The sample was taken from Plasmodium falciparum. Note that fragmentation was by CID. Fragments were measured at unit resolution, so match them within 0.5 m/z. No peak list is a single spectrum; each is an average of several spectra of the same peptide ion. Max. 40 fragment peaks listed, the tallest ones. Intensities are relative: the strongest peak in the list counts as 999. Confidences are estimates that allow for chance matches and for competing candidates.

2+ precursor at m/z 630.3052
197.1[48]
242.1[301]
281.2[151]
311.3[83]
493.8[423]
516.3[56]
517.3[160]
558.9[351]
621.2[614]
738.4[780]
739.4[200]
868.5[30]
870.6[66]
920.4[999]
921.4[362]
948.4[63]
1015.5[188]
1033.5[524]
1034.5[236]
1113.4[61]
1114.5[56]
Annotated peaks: y6 (738.4), b2 +KI (242.1), b7 (870.6), y8-H3PO4 (920.4), y9-H3PO4 (1033.5), y9-H3PO4^2 (517.3), b3-H3PO4 (311.3), b9-H3PO4 (1015.5), p-H2O^2 (621.2), y6 iso1 (739.4), y8-H3PO4 iso1 (921.4), y9-H3PO4 iso1 (1034.5)
Call: KIS(+79.97)IFSNNEK
Estimated confidence: 0.95
Modified residues: phosphorylation on S3 | Elemental formula: C52H87N14O20P | Calculated mass: 1258.5959 Da | Bond coverage: 3 of 9